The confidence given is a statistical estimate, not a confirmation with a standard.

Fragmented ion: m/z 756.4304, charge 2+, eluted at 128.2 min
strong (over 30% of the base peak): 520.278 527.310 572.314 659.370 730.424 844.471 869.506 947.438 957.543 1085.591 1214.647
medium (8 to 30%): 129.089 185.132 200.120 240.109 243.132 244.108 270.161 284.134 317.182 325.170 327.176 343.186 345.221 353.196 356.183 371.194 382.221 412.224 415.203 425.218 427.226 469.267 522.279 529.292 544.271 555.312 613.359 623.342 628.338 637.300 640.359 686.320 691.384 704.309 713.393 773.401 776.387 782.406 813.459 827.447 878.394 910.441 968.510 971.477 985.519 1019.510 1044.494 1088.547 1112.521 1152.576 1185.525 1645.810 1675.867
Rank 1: LAIEQINASGGILGR (prob. 0.90)
PTMs: none
Chemical formula: C65H114N20O21
Monoisotopic mass: 1510.8467 Da
Error: -0.3 ppm
Share of listed intensity explained: 29%
Cleavages seen: 6 of 14
Matched peaks:
y3: 345.221
y8: 730.424
y9: 844.471
y10: 957.543
y11: 1085.591
y12: 1214.647
b5: 555.312
y8-NH3: 713.393
y9-NH3: 827.447
y14-NH3^2: 691.384
int. IEQ: 371.194
int. QINA: 427.226

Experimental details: Enzyme: trypsin. Acquired on TripleTOF 5600.